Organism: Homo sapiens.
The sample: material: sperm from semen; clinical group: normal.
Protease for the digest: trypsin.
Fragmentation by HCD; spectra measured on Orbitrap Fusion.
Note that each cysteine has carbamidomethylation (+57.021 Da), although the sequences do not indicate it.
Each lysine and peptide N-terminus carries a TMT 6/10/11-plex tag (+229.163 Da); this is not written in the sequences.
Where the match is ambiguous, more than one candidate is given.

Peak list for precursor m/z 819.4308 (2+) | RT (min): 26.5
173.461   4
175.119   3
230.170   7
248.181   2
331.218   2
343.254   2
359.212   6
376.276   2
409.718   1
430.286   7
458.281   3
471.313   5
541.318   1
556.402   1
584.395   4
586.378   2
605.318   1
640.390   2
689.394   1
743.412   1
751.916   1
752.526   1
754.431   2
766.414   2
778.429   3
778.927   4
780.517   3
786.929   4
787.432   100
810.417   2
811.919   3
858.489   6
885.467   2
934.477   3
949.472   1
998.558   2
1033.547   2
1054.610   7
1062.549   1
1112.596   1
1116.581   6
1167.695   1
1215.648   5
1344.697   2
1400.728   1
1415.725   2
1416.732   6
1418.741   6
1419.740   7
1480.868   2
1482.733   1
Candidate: EVM[Oxidation]VNMLNSLSR (confidence 90%)
Mods: oxidation on M3; Theoretical neutral mass: 1636.8480 Da; Intensity explained: 64%; Protein: Sperm microtubule inner protein 6 (SPMIP6, Q8NCR6); Taxon: Homo sapiens; Measured neutral mass: 1636.847 Da; Order taken from the database: N5-M6, N8-S11
Peak labels:
| m/z | ion |
|---|---|
| 175.119 | y1 |
| 230.170 | intact tag |
| 331.218 | a1 |
| 359.212 | b1 |
| 430.286 | a2 |
| 458.281 | b2 |
| 541.318 | b3-CH4SO |
| 605.318 | b3 |
| 640.390 | b4-CH4SO |
| 689.394 | y6 |
| 754.431 | b5-CH4SO |
| 787.432 | precursor-CH4SO^2+ |
| 885.467 | b6-CH4SO |
| 934.477 | y8 |
| 949.472 | b6 |
| 998.558 | b7-CH4SO |
| 1033.547 | y9 |
| 1062.549 | b7 |
| 1112.596 | b8-CH4SO |
| 1116.581 | y10-CH4SO |
| 1215.648 | y11-CH4SO |